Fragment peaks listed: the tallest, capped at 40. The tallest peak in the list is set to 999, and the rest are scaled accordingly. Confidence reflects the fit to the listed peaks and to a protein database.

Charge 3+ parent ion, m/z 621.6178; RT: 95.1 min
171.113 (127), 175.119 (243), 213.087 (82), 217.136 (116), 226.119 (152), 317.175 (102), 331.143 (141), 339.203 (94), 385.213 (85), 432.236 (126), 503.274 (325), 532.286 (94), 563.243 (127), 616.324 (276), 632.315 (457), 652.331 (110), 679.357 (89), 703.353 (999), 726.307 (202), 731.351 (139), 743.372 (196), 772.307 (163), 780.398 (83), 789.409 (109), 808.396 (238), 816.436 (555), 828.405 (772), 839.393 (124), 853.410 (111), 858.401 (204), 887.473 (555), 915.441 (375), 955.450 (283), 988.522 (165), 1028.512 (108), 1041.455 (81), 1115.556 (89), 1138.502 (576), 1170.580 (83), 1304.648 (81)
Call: M(ox)NTGEQASLSPDFFFR
P(correct): 0.99
PTMs: oxidation on M1; Calculated monoisotopic mass: 1861.8305 Da; Precursor mass error: +0.6 ppm; Matched intensity: 24%; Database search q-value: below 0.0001; Precursor neutral mass: 1861.832 Da; Residues whose order the peaks leave open: N2-A7
Labelled peaks: 175.119 y1 | 616.324 y4 | 731.351 y5 | 828.405 y6 | 858.401 y15^2 | 915.441 y7 | 1028.512 y8 | 1115.556 y9
Further peaks fit a co-eluting peptide: AVC(cam)MLSNTTAIAEAWAR/3 at m/z 622.31, with 171.113 b2 | 331.143 b3 | 432.236 y3 | 503.274 y4 | 632.315 y5 | 703.353 y6 | 816.436 y7 | 887.473 y8 | 988.522 y9

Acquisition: The sample: organism: Cuerna striata; material: spermatostyles (pooled from several males); extract: SDS-PAGE gel slice, in-gel tryptic digest; fraction: gel slice 4. The proteins had been digested by trypsin. Instrument = Orbitrap Fusion Lumos.